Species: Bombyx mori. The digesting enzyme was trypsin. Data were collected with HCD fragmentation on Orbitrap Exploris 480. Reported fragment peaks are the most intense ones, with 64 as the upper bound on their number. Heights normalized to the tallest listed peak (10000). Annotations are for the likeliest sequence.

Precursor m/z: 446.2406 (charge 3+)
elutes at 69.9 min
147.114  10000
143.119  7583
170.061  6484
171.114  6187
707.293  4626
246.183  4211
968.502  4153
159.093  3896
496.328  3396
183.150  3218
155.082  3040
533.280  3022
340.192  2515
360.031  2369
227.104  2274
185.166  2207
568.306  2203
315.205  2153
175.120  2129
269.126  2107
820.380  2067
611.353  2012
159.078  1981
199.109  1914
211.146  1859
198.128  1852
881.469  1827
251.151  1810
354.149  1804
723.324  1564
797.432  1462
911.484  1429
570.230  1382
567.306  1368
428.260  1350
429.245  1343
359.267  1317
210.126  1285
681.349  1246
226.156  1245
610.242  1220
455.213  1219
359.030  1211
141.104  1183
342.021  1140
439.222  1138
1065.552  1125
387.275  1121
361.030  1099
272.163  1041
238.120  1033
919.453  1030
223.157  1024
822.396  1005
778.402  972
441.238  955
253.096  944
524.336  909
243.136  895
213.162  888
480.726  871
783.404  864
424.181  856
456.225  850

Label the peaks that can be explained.
147.11 -> y_1; 246.18 -> y_2; 359.27 -> y_3; 496.33 -> y_4; 611.35 -> y_5; 797.43 -> y_6; 911.48 -> y_7; 968.50 -> y_8; 1065.55 -> y_9; 533.28 -> y_9 2+; 171.11 -> b_2; 272.16 -> b_3; 480.73 -> b_9-H2O 2+; 143.12 -> a_2; 269.13 -> int PGN; 570.23 -> int PGNWD; 707.29 -> int PGNWDH; 159.09 -> imm. W

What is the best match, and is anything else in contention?
LGTPGNWDHIVK (confident, 99%)

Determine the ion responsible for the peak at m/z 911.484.
You are looking at y_7 at m/z 911.484, which corresponds to the last 7 residues (NWDHIVK), charge 1+.

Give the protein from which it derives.
Aspartate aminotransferase (A0A8R1WID8), residues 338 to 349.

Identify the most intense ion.
At m/z 147.114: y_1, corresponding to the last residue (K), charge 1+.

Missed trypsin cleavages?
Zero missed sites.